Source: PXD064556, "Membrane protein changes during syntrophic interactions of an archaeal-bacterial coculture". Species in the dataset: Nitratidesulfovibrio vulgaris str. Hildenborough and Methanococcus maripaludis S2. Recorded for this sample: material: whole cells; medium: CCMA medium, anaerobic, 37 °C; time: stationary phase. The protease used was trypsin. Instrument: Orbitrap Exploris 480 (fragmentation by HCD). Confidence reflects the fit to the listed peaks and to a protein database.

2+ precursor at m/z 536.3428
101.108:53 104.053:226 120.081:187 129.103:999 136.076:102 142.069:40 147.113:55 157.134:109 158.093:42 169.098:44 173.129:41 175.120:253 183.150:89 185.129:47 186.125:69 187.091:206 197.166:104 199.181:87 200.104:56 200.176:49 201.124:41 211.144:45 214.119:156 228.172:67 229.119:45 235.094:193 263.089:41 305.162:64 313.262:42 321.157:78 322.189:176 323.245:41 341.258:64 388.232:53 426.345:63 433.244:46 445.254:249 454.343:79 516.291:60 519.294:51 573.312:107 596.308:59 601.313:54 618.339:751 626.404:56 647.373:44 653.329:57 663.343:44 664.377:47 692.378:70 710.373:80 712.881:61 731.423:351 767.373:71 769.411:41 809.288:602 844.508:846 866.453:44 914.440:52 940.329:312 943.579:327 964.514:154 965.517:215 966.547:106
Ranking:
1. KVILPQAFR [0.99]
Calculated mass: 1070.6600 Da | Explained intensity: 39% | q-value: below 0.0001 | Protein match: Putative glutamine transport system permease protein GlnP (DVU_0967, Q72DG2) | Location: 256-264 | Taxon: Nitratidesulfovibrio vulgaris | Residues the ladder does not order: P5-A7
Peaks accounted for:
y1: 175.12
y2: 322.19
y5: 618.34
y6: 731.42
y7: 844.51
y8: 943.58
b2: 228.17
b3: 341.26
b4: 454.34
y1-NH3: 158.09
y2-NH3: 305.16
y5-NH3: 601.31
b2-NH3: 211.14
b3-H2O: 323.25
a1: 101.11
a2: 200.18
a3: 313.26
a4: 426.35
imm(F): 120.08